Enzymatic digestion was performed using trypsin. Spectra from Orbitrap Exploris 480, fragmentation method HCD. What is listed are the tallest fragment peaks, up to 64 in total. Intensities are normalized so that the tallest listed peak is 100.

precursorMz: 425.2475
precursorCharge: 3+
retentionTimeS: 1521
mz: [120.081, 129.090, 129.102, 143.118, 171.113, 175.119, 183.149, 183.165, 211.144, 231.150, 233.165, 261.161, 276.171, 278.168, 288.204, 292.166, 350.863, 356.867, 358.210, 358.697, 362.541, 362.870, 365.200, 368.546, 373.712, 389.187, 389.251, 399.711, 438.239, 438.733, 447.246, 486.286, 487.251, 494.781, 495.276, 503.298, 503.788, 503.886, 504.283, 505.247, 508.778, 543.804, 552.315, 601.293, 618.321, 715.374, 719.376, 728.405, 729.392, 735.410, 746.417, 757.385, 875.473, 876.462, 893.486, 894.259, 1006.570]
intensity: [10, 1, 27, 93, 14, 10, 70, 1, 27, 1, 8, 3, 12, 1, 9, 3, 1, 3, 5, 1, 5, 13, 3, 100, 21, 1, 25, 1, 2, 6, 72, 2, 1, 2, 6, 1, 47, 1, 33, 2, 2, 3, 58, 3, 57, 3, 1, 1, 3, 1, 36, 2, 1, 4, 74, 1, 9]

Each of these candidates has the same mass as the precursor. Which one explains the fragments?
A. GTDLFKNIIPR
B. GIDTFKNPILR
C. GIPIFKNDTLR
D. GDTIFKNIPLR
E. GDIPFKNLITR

C
Ion matches (b and y): 1 for A, 4 for B, 13 for C, 2 for D and 3 for E.

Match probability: 0.99
What each peak is: [(120.081, "imm F"), (143.118, "a2"), (171.113, "b2"), (175.119, "y1"), (183.149, "internal-IP-CO"), (211.144, "internal-IP"), (233.165, "internal-IF-CO"), (261.161, "internal-IF"), (276.171, "internal-FK"), (288.204, "y2"), (358.210, "internal-PIF"), (365.200, "y6-NH3 2+"), (368.546, "y9 3+"), (373.712, "y6 2+"), (389.251, "y3"), (438.239, "y7-H2O 2+"), (438.733, "y7-NH3 2+"), (447.246, "y7 2+"), (487.251, "y4-NH3"), (494.781, "y8-H2O 2+"), (495.276, "y8-NH3 2+"), (503.298, "internal-IFKN"), (503.788, "y8 2+"), (504.283, "y4"), (543.804, "y9-NH3 2+"), (552.315, "y9 2+"), (601.293, "y5-NH3"), (618.321, "y5"), (715.374, "internal-PIFKND"), (728.405, "y6-H2O"), (729.392, "y6-NH3"), (746.417, "y6"), (875.473, "y7-H2O"), (876.462, "y7-NH3"), (893.486, "y7"), (1006.570, "y8")]